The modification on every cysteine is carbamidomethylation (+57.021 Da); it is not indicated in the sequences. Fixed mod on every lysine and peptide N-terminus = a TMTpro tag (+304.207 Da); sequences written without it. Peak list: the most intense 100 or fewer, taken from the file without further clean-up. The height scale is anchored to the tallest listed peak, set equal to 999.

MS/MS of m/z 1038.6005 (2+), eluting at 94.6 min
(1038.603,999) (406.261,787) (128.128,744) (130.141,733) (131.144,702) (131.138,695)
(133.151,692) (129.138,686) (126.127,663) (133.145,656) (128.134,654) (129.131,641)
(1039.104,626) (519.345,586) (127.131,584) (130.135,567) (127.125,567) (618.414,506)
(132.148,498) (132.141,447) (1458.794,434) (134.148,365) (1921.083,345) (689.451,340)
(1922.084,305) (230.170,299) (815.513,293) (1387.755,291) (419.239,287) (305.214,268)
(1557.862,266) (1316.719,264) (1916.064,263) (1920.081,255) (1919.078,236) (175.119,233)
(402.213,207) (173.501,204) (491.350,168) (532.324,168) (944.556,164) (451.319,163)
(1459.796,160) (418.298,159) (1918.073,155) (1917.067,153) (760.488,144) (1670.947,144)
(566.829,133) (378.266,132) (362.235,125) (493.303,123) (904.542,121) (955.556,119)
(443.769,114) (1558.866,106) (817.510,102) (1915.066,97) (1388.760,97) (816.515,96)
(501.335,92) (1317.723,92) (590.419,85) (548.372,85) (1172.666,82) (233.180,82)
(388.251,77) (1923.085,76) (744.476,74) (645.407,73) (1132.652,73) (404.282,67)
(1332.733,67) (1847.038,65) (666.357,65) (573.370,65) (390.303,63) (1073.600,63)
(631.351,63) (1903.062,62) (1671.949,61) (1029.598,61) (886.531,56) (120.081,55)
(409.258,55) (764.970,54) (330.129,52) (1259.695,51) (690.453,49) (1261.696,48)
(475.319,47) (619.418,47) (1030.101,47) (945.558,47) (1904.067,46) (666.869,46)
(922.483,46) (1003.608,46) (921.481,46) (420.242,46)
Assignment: TIVAAGSVEEAVILPFR [confident]
PTMs: only the fixed ones
Formula: C89[13C]7H159N21[15N]2O27
Bonds covered: 15 of 16
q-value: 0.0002
Observed mass: 2075.186 Da
Explained peaks: prec++ 1038.603, b1 406.261, tag reporter 128.128, tag reporter 130.141, tag reporter 131.144, tag reporter 131.138, tag reporter 133.151, tag reporter 129.138, tag reporter 126.127, tag reporter 133.145, tag reporter 128.134, tag reporter 129.131, prec++ M+1 1039.104, b2 519.345, tag reporter 127.131, tag reporter 130.135, tag reporter 127.125, b3 618.414, tag reporter 132.148, tag reporter 132.141, y14 1458.794, tag reporter 134.148, b4 689.451, y7 815.513, y13 1387.755, y3 419.239, cleaved tag 305.214, y15 1557.862, y12 1316.719, y1 175.119, y3-NH3 402.213, a2 491.350, y4 532.324, y8 944.556, y14 M+1 1459.796, b5 760.488, y16 1670.947, a1 378.266, b7 904.542, y15 M+1 1558.866, b6 817.510, y13 M+1 1388.760, y7 M+1 816.515, b2-H2O 501.335, y12 M+1 1317.723, a3 590.419, y10 1172.666, y6 744.476, y5 645.407, b9 1132.652, b11 1332.733, y9 1073.600, y16 M+1 1671.949, prec-H2O++ 1029.598, b7-H2O 886.531, imm. F 120.081, int. EEA 330.129, y11 1259.695, b4 M+1 690.453, b10 1261.696, b3 M+1 619.418, prec-H2O++ M+1 1030.101, y8 M+1 945.558, b8 1003.608, y3 M+1 420.242

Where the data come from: This one is from Rattus norvegicus. Conditions of this sample: material: whole brain. The sample was digested using trypsin. MS instrument: Orbitrap Fusion | fragmentation: HCD.